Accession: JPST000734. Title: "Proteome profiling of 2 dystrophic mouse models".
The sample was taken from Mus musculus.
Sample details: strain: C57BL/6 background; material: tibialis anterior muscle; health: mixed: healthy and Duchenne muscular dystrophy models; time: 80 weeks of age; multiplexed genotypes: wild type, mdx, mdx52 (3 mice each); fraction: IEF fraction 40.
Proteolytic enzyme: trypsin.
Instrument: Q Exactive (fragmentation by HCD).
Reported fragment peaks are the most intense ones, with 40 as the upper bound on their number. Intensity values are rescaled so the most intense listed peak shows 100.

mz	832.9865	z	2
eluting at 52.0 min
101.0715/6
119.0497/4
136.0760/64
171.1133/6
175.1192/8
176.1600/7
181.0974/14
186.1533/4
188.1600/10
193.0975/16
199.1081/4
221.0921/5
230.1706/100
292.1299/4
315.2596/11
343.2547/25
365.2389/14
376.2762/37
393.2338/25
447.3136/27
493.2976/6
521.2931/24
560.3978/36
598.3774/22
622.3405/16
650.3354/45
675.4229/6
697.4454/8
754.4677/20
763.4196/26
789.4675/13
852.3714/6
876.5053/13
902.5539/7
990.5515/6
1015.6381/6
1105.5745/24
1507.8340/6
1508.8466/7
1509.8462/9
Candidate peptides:
  [TMT6plex]-YQELINDIAK[TMT6plex] [confident]
Calculated mass: 1663.9551 Da
Mass error: +2.0 ppm
Source protein: Ras GTPase-activating-like protein IQGAP1 (Iqgap1, Q9JKF1)
Organism: Mus musculus
Measured neutral mass: 1663.958 Da
Stretches of unproven order: none
Marked peaks: 230.17 is intact tag; 136.08 is imm Y; 650.34 is b3; 376.28 is y1; 560.40 is y3; 447.31 is y2; 763.42 is b4; 393.23 is b1; 1105.57 is b7; 521.29 is b2; 622.34 is a3; 365.24 is a1; 789.47 is y5; 876.51 is b5; 902.55 is y6; 675.42 is y4; 1015.64 is y7; 101.07 is imm Q; 990.55 is b6; 493.30 is a2